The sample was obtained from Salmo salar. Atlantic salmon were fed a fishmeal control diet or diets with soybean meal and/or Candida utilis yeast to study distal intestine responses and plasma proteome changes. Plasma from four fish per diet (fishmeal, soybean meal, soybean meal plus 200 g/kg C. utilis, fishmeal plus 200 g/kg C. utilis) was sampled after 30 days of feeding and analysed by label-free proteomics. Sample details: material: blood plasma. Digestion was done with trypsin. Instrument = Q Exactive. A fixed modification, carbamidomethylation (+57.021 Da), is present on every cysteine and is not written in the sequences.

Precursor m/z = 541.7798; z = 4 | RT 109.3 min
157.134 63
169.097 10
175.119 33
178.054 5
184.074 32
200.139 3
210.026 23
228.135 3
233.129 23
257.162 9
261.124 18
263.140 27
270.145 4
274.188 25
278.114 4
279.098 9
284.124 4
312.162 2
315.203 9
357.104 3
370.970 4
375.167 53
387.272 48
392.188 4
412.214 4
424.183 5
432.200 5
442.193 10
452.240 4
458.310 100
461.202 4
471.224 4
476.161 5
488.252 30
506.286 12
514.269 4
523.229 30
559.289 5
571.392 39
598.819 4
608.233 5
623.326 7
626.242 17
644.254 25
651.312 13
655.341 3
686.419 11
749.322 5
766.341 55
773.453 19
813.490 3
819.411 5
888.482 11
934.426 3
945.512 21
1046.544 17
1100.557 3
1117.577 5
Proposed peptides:
* AIPYNLYDPATGDSDIALVR - 0.99
PTMs: none | Chemical formula: C97H150N24O32 | Monoisotopic mass: 2163.0848 Da | Matched intensity: 72% | Bonds covered: 12 of 19 | Source protein: Coagulation factor VIIi (f7i, A0ABM3D8P3) | Protein's organism: Salmo salar | Measured neutral mass: 2163.090 Da | Order taken from the database: A1-N5, L6-P9
Matched peaks: y1 at 175.12 | y2 at 274.19 | y3 at 387.27 | y4 at 458.31 | y5 at 571.39 | y6 at 686.42 | y7 at 773.45 | y8 at 888.48 | y9 at 945.51 | y10 at 1046.54 | y11 at 1117.58 | b5 at 559.29 | y2-NH3 at 257.16 | y12-H2O 2+ at 598.82 | b6-NH3 at 655.34 | a2 at 157.13 | internal-PA at 169.10 | internal-NL-CO at 200.14 | internal-NL at 228.14 | internal-PY-CO at 233.13 | internal-PY at 261.12 | internal-PAT at 270.15 | internal-YN at 278.11 | internal-YD at 279.10 | internal-DPA at 284.12 | internal-PYN at 375.17 | internal-PATGD at 442.19 | internal-IPYN at 488.25 | internal-PYNLY at 651.31 | internal-PYNLYD at 766.34